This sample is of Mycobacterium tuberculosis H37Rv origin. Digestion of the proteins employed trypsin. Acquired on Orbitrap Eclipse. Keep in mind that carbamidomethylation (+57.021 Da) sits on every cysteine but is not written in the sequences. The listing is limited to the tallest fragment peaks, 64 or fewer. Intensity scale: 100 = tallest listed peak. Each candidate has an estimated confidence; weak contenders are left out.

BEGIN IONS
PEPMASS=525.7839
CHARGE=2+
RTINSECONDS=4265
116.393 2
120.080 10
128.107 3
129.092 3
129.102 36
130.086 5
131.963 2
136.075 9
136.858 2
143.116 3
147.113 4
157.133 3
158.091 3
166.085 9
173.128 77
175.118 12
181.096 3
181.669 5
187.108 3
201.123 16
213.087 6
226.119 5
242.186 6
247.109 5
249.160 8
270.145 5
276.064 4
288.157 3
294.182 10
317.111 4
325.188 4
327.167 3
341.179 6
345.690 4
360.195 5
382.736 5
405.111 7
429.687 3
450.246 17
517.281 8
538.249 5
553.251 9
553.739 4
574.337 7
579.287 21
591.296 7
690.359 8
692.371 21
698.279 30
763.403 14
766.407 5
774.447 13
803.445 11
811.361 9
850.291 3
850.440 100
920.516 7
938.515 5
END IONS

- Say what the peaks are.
  m/z 120.080: immonium F
m/z 158.091: y1-NH3
m/z 173.128: a2
m/z 175.118: y1
m/z 187.108: VS internal
m/z 201.123: b2
m/z 270.145: b3-H2O
m/z 288.157: b3
m/z 341.179: b4-H2O
m/z 450.246: y4
m/z 579.287: y5
m/z 692.371: y6
m/z 763.403: y7
m/z 850.440: y8

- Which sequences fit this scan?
  TVSALEGAFR 99%

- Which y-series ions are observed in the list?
  y1, y4, y5, y6, y7 and y8.

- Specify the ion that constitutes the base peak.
  The peak at m/z 850.440 is assigned to y8, which represents the last 8 residues (SALEGAFR), charge 1+.

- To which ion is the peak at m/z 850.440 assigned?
  m/z 850.440 is identified as y8, representing the last 8 residues (SALEGAFR), charge 1+.